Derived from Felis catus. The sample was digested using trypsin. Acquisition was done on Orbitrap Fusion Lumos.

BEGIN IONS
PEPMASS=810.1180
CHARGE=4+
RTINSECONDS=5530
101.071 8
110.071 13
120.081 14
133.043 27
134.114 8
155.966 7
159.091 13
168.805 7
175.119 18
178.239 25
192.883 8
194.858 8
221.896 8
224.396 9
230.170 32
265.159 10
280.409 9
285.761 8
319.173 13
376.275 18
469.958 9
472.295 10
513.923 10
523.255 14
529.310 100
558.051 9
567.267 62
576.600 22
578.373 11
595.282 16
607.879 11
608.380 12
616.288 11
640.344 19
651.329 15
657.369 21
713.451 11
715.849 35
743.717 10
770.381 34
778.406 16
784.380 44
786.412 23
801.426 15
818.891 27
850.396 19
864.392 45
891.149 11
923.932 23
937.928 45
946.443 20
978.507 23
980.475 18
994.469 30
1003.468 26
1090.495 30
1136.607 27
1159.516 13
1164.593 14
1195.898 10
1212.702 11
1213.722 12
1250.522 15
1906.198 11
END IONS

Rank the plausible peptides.
  [TMT6plex]-LEYGGQTWHEHC[Carbamidomethyl]FLC[Carbamidomethyl]SGC[Carbamidomethyl]EQPLGSR (0.99)

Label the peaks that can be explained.
101.071 imm(Q), 110.071 imm(H), 120.081 imm(F), 133.043 imm(C(cam)), 159.091 imm(W), 175.119 y1, 230.170 intact tag, 265.159 y5^2+, 319.173 y3, 472.295 b2, 523.255 b11^3+, 529.310 y5, 576.600 b12^3+, 640.344 y6-17, 651.329 b9^2+, 657.369 y6, 715.849 b10^2+, 784.380 b11^2+, 786.412 y7, 864.392 b12^2+, 937.928 b13^2+, 946.443 y8, 978.507 b7, 994.469 b14^2+, 1003.468 y9, 1090.495 y10, 1164.593 b8, 1250.522 y11

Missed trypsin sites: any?
None.

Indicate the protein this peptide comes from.
LIM zinc-binding domain-containing protein (FHL3, A0ABI7Y877), residues 115 to 139.

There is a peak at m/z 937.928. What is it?
At m/z 937.928: b13^2+, corresponding to the first 13 residues (LEYGGQTWHEHCF), charge 2+.

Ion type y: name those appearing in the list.
y1, y3, y5, y6, y7, y8, y9, y10 and y11.